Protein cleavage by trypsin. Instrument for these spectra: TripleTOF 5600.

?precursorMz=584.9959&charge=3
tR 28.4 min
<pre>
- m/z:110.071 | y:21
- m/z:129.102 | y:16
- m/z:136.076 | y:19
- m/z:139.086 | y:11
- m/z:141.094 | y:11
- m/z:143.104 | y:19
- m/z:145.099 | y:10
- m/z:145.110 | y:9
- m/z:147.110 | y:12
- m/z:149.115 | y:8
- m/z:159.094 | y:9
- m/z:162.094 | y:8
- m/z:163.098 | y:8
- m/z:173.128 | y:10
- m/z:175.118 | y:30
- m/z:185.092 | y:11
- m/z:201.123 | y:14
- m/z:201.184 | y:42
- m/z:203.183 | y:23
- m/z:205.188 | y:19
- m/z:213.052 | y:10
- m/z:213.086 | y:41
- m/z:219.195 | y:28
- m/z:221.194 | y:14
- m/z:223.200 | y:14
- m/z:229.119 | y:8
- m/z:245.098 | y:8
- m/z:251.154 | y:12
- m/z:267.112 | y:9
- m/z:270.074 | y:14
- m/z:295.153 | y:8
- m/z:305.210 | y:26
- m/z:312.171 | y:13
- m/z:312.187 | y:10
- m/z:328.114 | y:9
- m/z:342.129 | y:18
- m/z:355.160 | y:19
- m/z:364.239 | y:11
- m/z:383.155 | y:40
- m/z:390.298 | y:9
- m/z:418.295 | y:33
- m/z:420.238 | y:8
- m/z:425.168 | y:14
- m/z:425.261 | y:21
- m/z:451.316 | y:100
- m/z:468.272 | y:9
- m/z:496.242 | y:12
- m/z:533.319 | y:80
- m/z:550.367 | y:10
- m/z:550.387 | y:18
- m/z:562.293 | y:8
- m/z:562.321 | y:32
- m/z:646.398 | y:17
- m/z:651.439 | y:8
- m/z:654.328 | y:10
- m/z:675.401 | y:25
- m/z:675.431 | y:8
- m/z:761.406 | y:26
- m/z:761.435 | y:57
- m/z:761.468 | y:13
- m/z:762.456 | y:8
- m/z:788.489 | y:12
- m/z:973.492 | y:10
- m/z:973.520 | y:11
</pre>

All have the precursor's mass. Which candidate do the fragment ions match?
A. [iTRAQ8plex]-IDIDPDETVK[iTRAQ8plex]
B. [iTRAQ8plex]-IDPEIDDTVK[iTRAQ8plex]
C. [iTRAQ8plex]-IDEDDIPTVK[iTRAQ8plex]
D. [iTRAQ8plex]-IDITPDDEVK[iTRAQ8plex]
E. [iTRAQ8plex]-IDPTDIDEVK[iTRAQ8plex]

It's A: [iTRAQ8plex]-IDIDPDETVK[iTRAQ8plex]. Matched b and y ions stand at 8 for A, 6 for B, 5 for C, 5 for D and 5 for E.

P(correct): 99%
Peak labels:
y1 +K[iTRAQ8plex]: 451.316
y2 +V: 550.387
y3 +T: 651.439
b1 +[iTRAQ8plex]-I: 418.295
b2 +D: 533.319
b3 +I: 646.398
b4 +D: 761.435
b6 +PD: 973.520
y4-H2O: 762.456
a1: 390.298
internal-DPD: 328.114
internal-PDE: 342.129
intact tag: 305.210